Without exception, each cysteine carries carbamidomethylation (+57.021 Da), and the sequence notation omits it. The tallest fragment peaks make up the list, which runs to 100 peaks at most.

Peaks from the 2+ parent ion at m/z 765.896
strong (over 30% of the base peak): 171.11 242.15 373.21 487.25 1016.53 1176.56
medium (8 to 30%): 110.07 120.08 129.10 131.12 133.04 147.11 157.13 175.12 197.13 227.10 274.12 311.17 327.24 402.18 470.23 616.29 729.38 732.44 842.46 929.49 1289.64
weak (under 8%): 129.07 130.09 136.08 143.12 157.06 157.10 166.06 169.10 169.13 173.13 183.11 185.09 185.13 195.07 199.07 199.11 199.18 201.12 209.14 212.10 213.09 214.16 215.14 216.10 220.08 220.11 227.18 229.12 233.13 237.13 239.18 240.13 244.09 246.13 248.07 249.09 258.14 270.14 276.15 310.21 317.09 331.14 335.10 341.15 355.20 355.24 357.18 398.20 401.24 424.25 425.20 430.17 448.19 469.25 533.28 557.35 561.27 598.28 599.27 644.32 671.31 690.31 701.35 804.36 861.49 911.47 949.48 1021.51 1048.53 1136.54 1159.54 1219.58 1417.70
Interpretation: IGALCSSLLENPEK
Probability correct: 99%
Modified residues: only the fixed ones
Bond coverage: 13 of 13
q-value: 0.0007
Precursor neutral mass: 1529.777 Da
Explained peaks: 129.07 (internal GA); 129.10 (y(1)-H2O); 130.09 (y(1)-NH3); 133.04 (Imm-C(cam)); 143.12 (a(2)); 147.11 (y(1)); 157.13 (internal AL-CO); 171.11 (b(2)); 173.13 (internal SL-CO); 183.11 (internal SL-H2O); 185.13 (internal AL); 199.11 (internal PE-CO); 199.18 (internal LL-CO); 201.12 (internal SL); 212.10 (internal NP); 214.16 (a(3)); 216.10 (internal EN-CO); 220.08 (internal CS-CO); 227.10 (internal PE); 227.18 (internal LL); 242.15 (b(3)); 244.09 (internal EN); 246.13 (internal LC-CO); 248.07 (internal CS); 258.14 (y(2)-H2O); 274.12 (internal LC); 276.15 (y(2)); 317.09 (internal CSS-H2O); 327.24 (a(4)); 335.10 (internal CSS); 341.15 (internal ENP); 355.20 (y(3)-H2O); 355.24 (b(4)); 357.18 (internal LEN); 373.21 (y(3)); 401.24 (internal SSLL); 402.18 (internal GALC); 448.19 (internal LCSS); 470.23 (y(4)-NH3); 487.25 (y(4)); 598.28 (y(5)-H2O); 599.27 (y(5)-NH3); 616.29 (y(5)); 671.31 (b(7)-H2O); 729.38 (y(6)); 842.46 (y(7)); 929.49 (y(8)); 1016.53 (y(9)); 1159.54 (y(10)-NH3); 1176.56 (y(10)); 1289.64 (y(11)); 1417.70 (y(13))

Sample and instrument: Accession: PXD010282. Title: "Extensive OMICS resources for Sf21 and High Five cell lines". Species listed for the study: Spodoptera frugiperda and Trichoplusia ni. Sample conditions: strain: Sf21; material: cells; extract: tryptic peptides, high pH reversed-phase prefractionated; method: MaxQuant Andromeda peak list, HCD FTMS. Peptides were produced with trypsin as the protease. The peak lists were processed by MaxQuant, which moves fragments of known charge to their 1+ m/z.